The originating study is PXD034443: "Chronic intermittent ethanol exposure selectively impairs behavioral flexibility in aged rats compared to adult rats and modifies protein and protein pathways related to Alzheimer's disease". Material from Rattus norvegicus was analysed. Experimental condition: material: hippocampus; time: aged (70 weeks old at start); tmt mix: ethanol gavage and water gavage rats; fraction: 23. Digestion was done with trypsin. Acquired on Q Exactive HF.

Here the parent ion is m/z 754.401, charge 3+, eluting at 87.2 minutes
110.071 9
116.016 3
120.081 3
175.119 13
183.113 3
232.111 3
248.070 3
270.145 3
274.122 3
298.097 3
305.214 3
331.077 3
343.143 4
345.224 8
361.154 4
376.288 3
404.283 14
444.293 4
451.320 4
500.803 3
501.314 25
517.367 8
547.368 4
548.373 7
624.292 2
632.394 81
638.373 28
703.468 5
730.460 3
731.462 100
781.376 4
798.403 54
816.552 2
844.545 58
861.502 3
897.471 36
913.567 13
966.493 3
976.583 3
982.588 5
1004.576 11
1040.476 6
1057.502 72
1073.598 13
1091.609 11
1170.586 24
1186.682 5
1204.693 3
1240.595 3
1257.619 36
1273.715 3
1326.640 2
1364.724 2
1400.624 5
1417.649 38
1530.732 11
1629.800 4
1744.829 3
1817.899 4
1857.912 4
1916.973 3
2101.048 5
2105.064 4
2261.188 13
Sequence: (+304.21)-VLDVLC(+57.02)SLC(+57.02)VC(+57.02)HGVAVR
Confidence: 0.99
Alternatives: none found
Formula: C90[13C]7H166N26[15N]2O27S3; Intensity explained: 91%; Bonds covered: 15 of 16; Taxon: Rattus norvegicus; Neutral mass: 2260.181 Da; Residues the ladder does not order: A15-V16
Assigned peaks:
110.071 9 H immonium
116.016 3 ?
120.081 3 ?
175.119 13 y1+
183.113 3 ?
232.111 3 ?
248.070 3 int. C(+57.02)S
270.145 3 ?
274.122 3 int. LC(+57.02)
298.097 3 int. C(+57.02)H
305.214 3 tag ion
331.077 3 ?
343.143 4 int. LC(+57.02)S-H2O
345.224 8 y3+
361.154 4 int. LC(+57.02)S
376.288 3 a1+
404.283 14 b1+
444.293 4 y4+
451.320 4 ?
500.803 3 ?
501.314 25 y5+
517.367 8 b2+
547.368 4 ?
548.373 7 ?
624.292 2 ?
632.394 81 b3+
638.373 28 y6+
703.468 5 a4+
730.460 3 ?
731.462 100 b4+
781.376 4 y7-NH3+
798.403 54 y7+
816.552 2 a5+
844.545 58 b5+
861.502 3 ?
897.471 36 y8+
913.567 13 ?
966.493 3 ?
976.583 3 a6+
982.588 5 ?
1004.576 11 b6+
1040.476 6 y9-NH3+
1057.502 72 y9+
1073.598 13 b7-H2O+
1091.609 11 b7+
1170.586 24 y10+
1186.682 5 b8-H2O+
1204.693 3 b8+
1240.595 3 y11-NH3+
1257.619 36 y11+
1273.715 3 ?
1326.640 2 ?
1364.724 2 b9+
1400.624 5 y12-NH3+
1417.649 38 y12+
1530.732 11 y13+
1629.800 4 y14+
1744.829 3 y15+
1817.899 4 b13+
1857.912 4 y16+
1916.973 3 b14+
2101.048 5 ?
2105.064 4 ?
2261.188 13 parent+